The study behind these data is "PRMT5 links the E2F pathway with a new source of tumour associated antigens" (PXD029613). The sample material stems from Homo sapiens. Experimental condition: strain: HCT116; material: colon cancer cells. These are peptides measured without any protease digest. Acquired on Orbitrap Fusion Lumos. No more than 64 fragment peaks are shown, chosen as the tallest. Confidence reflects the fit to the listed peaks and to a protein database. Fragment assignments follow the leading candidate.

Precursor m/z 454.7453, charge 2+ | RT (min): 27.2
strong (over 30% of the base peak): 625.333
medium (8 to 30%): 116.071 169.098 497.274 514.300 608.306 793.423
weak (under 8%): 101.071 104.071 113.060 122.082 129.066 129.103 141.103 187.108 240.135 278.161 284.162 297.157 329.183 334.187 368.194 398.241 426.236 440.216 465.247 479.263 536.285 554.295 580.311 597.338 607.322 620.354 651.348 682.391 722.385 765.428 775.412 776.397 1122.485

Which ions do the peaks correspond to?
mz,ion
116.071,y1 +P
187.108,y2 +A
284.162,y3 +P
580.311,y6 +PAQ
651.348,y7 +A
329.183,b3 +KEA
426.236,b4 +P
497.274,b5 +A
625.333,b6 +Q
722.385,b7 +P
793.423,b8 +A
169.098,y2-H2O
240.135,b2-H2O
479.263,b5-H2O
607.322,b6-H2O
608.306,b6-NH3
775.412,b8-H2O
776.397,b8-NH3
398.241,a4
597.338,a6
765.428,a8
297.157,internal PAQ
368.194,internal APAQ
465.247,internal PAQPA
101.071,imm Q

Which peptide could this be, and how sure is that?
* KEAPAQPAP | 90%

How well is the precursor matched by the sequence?
m/z calculated: 454.7454. Resulting error: -0.3 ppm.

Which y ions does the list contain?
y1, y2, y3, y6 and y7.

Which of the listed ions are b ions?
b3, b4, b5, b6, b7 and b8.

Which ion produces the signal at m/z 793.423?
Assignment for m/z 793.423: b8, i.e. the first 8 residues (KEAPAQPA), charge 1+.